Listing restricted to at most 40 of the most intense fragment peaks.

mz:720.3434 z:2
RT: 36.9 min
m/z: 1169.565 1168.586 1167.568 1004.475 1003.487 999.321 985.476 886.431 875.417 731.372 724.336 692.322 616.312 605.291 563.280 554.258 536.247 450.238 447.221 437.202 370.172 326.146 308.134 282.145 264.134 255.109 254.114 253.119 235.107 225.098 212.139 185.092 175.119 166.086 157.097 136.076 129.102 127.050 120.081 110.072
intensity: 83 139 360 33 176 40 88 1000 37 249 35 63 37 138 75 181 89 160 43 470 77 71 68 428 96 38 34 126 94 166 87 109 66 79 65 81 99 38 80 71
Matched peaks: y1+ (166.09), y2+ (253.12), y4+ (437.20), y6+ (605.29), y7+ (692.32), y9+ (886.43), y12+ (1167.57), b4+ (370.17), b6+ (554.26), b11+ (1003.49), y2-H2O+ (235.11), b2-H2O+ (127.05), b3-H2O+ (255.11), b6-H2O+ (536.25), b11-H2O+ (985.48), b13-H2O+ (1169.57), PS-CO internal (157.10), PS internal (185.09), PPS-H2O internal (264.13), PPS internal (282.15), PPSPA internal (450.24), PPSPPS internal (563.28), immonium F (120.08)
Proposed sequence: GSQPPSPPSPAPSSF, 0.99
Modifications: none | Chemical formula: C64H94N16O22 | Calculated mass: 1438.6729 Da | Intensity explained: 75% | Bonds covered: 8 of 14 | Protein match: Zinc finger protein SNAI1 (SNAI1, O95863) | Taxon: Homo sapiens | Order not fixed by the main ion series: G1-Q3, P5-S6, P10-A11, P12-S13

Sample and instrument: Species of origin: Homo sapiens. Fragmentation | HCD.